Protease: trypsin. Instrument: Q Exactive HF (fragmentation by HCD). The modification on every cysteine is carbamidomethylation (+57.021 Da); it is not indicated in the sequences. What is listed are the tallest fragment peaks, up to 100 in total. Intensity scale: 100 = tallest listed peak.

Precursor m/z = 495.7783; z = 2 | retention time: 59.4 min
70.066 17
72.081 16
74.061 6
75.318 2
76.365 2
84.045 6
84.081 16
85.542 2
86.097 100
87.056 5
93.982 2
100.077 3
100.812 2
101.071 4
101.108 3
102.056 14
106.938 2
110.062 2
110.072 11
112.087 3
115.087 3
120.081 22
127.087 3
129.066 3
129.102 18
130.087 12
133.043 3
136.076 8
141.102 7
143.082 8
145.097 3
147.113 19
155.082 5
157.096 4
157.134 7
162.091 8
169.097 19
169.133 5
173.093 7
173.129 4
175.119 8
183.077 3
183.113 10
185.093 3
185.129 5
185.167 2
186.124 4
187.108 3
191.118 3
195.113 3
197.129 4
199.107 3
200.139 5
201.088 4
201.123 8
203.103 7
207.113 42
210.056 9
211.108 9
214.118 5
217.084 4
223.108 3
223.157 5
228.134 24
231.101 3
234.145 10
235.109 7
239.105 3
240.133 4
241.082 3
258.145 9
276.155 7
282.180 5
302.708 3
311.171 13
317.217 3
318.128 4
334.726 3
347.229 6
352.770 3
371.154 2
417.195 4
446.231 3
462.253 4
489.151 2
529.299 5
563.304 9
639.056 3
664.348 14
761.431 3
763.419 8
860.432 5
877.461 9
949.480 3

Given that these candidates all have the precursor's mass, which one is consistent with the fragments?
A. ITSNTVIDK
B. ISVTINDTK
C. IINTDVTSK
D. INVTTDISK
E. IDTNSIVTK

Pick D, INVTTDISK. Matched fragment ions of the b and y series: 2 for A, 3 for B, 3 for C, 10 for D and 3 for E.

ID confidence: 0.99
Fragment ions: 86.097 L/I immonium | 228.134 b2 | 147.113 y1 | 129.102 y1-H2O | 84.081 K-NH3 immonium | 72.081 V immonium | 664.348 y6 | 130.087 y1-NH3 | 234.145 y2 | 211.108 b2-NH3 | 563.304 y5 | 877.461 y8 | 763.419 y7 | 74.061 T immonium | 347.229 y3 | 529.299 b5 | 200.139 a2 | 87.056 N immonium | 860.432 y8-NH3 | 318.128 int. TTD | 462.253 y4 | 417.195 int. VTTD | 101.108 K immonium